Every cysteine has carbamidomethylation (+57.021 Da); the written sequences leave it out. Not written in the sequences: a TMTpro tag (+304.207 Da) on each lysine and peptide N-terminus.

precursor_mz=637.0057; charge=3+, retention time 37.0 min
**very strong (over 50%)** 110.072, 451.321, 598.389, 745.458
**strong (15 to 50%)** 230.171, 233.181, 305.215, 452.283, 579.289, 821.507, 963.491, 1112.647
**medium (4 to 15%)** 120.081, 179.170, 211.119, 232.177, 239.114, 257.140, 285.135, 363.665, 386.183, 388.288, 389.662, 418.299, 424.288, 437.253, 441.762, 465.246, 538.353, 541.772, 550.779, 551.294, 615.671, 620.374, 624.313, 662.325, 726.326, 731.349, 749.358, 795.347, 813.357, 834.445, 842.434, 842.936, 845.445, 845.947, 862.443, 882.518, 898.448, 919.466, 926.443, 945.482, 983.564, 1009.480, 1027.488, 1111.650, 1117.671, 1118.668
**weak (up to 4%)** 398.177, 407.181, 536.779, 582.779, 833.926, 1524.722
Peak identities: [(110.072, "imm H"), (598.389, "y2+"), (451.321, "y1+"), (745.458, "y3+"), (305.215, "cleaved tag"), (963.491, "b6-CH4SO+"), (579.289, "b2+"), (749.358, "b4-CH4SO+"), (882.518, "y4+"), (862.443, "b5-CH4SO+"), (1027.488, "b6+"), (813.357, "b4+"), (285.135, "HF internal"), (239.114, "TH internal"), (441.762, "y4++"), (465.246, "b1+"), (257.140, "HF-CO internal"), (551.294, "a2+"), (926.443, "b5+"), (211.119, "TH-CO internal"), (662.325, "b3-CH4SO+"), (983.564, "y5+"), (1009.480, "b6-H2O+"), (726.326, "b3+"), (615.671, "precursor-CH4SO+++"), (120.081, "imm F"), (795.347, "b4-H2O+"), (386.183, "THF internal"), (437.253, "a1+"), (898.448, "a5+"), (582.779, "b7++")]
First choice: CNM[+15.9949]SLTHFFK, probability 0.99
Mods: oxidation on M3
Chemical formula: C73[13C]14H135N17[15N]4O22S2
Monoisotopic mass: 1907.9883 Da
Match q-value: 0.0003
Protein match: 2',5'-phosphodiesterase 12 (PDE12, Q6L8Q7)
Protein positions: 530-539
Residues whose order the peaks leave open: none

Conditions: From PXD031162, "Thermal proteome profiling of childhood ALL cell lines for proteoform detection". Biological source: Homo sapiens. Cells heated 3 min at 8 temperatures (41–63 °C), freeze-thaw lysis, soluble fraction digested with Lys-C/trypsin, TMTpro 16-plex labeled (two cell lines per set), HiRIEF fractionation (pI 3-10), nanoLC C18 on Q Exactive HF, DDA top5 HCD. Sample conditions: material: cells; health: childhood B cell precursor acute lymphoblastic leukemia; extract: soluble protein after heat treatment; fraction: 57. Proteolysis: trypsin. Run on Q Exactive HF, fragmented with HCD.